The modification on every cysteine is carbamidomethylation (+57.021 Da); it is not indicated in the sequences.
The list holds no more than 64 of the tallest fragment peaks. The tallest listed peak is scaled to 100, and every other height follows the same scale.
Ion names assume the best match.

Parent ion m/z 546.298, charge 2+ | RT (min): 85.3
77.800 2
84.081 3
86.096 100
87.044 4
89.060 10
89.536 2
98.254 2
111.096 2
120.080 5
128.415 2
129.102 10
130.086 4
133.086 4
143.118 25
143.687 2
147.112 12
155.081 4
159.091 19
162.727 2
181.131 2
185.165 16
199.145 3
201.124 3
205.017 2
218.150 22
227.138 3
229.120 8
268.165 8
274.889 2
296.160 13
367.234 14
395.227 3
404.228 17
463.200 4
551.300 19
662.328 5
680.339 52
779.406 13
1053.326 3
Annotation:
mz,ion
84.08,imm. K-NH3
86.10,imm. L/I
120.08,imm. F
129.10,y1-H2O
130.09,y1-NH3
147.11,y1
159.09,imm. W
201.12,y2-NH3
218.15,y2
229.12,int VE
296.16,b3-NH3
395.23,b4-NH3
404.23,y3
463.20,int EFW
551.30,y4
662.33,y5-H2O
680.34,y5
779.41,y6
Plausible peptides:
* QALVEFWAK (confidence 99%)
Mods: none | Elemental formula: C53H78N12O13 | Explained intensity: 73% | Cleavages seen: 6 of 8 | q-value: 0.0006 | Protein match: Putative peptidyl-prolyl cis-trans isomerase HP_0175 (HP_0175, P56112) | Position in protein: 116-124 | Taxon: Helicobacter pylori | Order not fixed by the main ion series: Q1-L3

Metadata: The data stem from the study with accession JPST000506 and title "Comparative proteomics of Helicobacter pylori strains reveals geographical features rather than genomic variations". The sample: organism: Helicobacter pylori. Proteins were subjected to digestion with trypsin.